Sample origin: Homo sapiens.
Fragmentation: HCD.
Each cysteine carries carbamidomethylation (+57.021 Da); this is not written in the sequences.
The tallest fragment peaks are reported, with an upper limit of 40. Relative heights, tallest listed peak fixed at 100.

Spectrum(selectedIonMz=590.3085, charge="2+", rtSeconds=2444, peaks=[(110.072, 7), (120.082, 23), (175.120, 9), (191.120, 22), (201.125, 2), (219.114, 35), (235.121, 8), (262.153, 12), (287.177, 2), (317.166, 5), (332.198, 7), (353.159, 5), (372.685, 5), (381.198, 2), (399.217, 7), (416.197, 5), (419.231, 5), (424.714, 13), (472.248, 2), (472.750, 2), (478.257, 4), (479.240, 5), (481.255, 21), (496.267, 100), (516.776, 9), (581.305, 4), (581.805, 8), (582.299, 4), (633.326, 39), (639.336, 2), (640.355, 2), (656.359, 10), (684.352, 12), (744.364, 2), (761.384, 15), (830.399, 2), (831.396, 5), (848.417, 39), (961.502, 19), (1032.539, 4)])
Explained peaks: 110.072 is imm H, 120.082 is imm F, 175.120 is y1, 191.120 is a2, 201.125 is internal LS, 219.114 is b2, 235.121 is internal HP, 262.153 is y2, 317.166 is y5^2+, 332.198 is b3, 353.159 is internal SQH, 372.685 is y6-NH3^2+, 381.198 is y6^2+, 399.217 is y3, 416.197 is y7-NH3^2+, 419.231 is b4, 424.714 is y7^2+, 472.248 is y8-H2O^2+, 478.257 is y4-H2O, 479.240 is y4-NH3, 481.255 is y8^2+, 496.267 is y4, 516.776 is y9^2+, 581.305 is p-H2O^2+, 633.326 is y5, 656.359 is a6, 684.352 is b6, 744.364 is y6-NH3, 761.384 is y6, 830.399 is y7-H2O, 831.396 is y7-NH3, 848.417 is y7, 961.502 is y8, 1032.539 is y9
Peptide call: FALSQHPHSR
Posterior probability: 0.99
Elemental formula: C52H78N18O14; Monoisotopic mass: 1178.5945 Da; Bonds covered: 9 of 9; Protein match: Protein VAC14 homolog (VAC14, Q08AM6); Location: 60-69; Species: Homo sapiens; Stretches of unproven order: none